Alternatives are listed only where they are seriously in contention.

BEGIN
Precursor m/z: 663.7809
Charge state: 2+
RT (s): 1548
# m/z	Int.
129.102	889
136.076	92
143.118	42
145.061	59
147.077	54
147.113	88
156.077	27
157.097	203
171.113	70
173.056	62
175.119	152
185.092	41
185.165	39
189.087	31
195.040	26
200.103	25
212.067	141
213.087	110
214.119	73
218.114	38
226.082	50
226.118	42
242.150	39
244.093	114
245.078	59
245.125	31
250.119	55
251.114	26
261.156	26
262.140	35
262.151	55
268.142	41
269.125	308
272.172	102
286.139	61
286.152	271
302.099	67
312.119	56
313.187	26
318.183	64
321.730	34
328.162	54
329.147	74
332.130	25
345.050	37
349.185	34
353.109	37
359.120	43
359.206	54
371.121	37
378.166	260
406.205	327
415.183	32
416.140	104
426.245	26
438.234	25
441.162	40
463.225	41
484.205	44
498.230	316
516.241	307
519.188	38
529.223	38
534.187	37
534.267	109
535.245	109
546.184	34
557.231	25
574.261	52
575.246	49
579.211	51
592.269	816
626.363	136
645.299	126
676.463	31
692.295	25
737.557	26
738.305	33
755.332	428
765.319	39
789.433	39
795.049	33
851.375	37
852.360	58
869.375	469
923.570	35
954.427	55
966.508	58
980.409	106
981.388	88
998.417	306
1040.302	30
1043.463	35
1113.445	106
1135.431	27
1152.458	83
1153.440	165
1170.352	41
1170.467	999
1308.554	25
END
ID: [Carbamyl]-IGDENYGEGSSR (confidence 0.99)
Modified residues: carbamylation on the N-terminus
Elemental formula: C52H79N17O24
Calculated monoisotopic mass: 1325.5484 Da
Precursor mass error: -0.9 ppm
Intensity explained: 61%
Source protein: Aconitate hydratase, mitochondrial (ACO2, Q99798)
Location: 660-671
Taxon: Homo sapiens
Measured neutral mass: 1325.547 Da
Peak identities:
129.102	a1
136.076	Y immonium
145.061	internal GS
157.097	b1
173.056	internal GD
175.119	y1
214.119	b2
226.082	internal EN-H2O
244.093	internal EN
245.078	internal DE
245.125	y2-NH3
262.151	y2
302.099	internal GDE
329.147	b3
349.185	y3
359.120	internal DEN
378.166	y7^2
406.205	y4
416.140	internal GDEN
535.245	y5
557.231	y10^2
574.261	y6-H2O
575.246	y6-NH3
592.269	y6
738.305	y7-NH3
755.332	y7
869.375	y8
980.409	y9-H2O
981.388	y9-NH3
998.417	y9
1113.445	y10
1153.440	y11-NH3
1170.467	y11

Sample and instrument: The sample comes from Homo sapiens. Sample details: clinical group: histologically normal; time: adult; material: monocytes; extract: basic reversed-phase peptide fractionation; method: basic reversed-phase fractionation, LTQ Orbitrap Elite; fraction: 06. Acquired with HCD fragmentation.